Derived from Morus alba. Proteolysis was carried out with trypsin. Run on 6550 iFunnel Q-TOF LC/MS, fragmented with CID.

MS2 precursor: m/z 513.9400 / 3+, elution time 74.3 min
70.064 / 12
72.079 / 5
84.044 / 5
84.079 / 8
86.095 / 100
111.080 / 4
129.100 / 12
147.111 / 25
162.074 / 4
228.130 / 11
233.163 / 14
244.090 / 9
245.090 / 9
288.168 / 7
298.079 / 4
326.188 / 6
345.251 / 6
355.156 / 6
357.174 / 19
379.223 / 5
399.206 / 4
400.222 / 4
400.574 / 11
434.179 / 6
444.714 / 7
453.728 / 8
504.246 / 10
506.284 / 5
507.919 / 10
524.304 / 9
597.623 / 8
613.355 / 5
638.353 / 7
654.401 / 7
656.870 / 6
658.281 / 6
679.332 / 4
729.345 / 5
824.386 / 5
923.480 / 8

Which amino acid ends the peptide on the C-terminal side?
Lysine, i.e. K.

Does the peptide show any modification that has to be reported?
The answer is no.

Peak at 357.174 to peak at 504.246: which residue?
The difference is 147.072, which corresponds to phenylalanine (F), residue mass 147.068.

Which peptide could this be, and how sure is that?
DQIFIGDLNTIYK - 99%

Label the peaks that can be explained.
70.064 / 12 unknown
72.079 / 5 unknown
84.044 / 5 Q-NH3 immonium
84.079 / 8 K-NH3 immonium
86.095 / 100 L/I immonium
111.080 / 4 unknown
129.100 / 12 y(1)-H2O
147.111 / 25 y(1)
162.074 / 4 unknown
228.130 / 11 internal LN
233.163 / 14 unknown
244.090 / 9 b(2)
245.090 / 9 unknown
288.168 / 7 unknown
298.079 / 4 unknown
326.188 / 6 unknown
345.251 / 6 unknown
355.156 / 6 unknown
357.174 / 19 b(3)
379.223 / 5 unknown
399.206 / 4 unknown
400.222 / 4 unknown
400.574 / 11 unknown
434.179 / 6 unknown
444.714 / 7 unknown
453.728 / 8 y(8)-NH3^2
504.246 / 10 b(4)
506.284 / 5 y(4)-H2O
507.919 / 10 unknown
524.304 / 9 y(4)
597.623 / 8 unknown
613.355 / 5 unknown
638.353 / 7 y(5)
654.401 / 7 unknown
656.870 / 6 unknown
658.281 / 6 unknown
679.332 / 4 unknown
729.345 / 5 unknown
824.386 / 5 unknown
923.480 / 8 y(8)

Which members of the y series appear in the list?
y1, y4, y5 and y8.

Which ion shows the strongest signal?
The annotation at m/z 86.095 is L/I immonium, which stands for the immonium ion of leucine or isoleucine.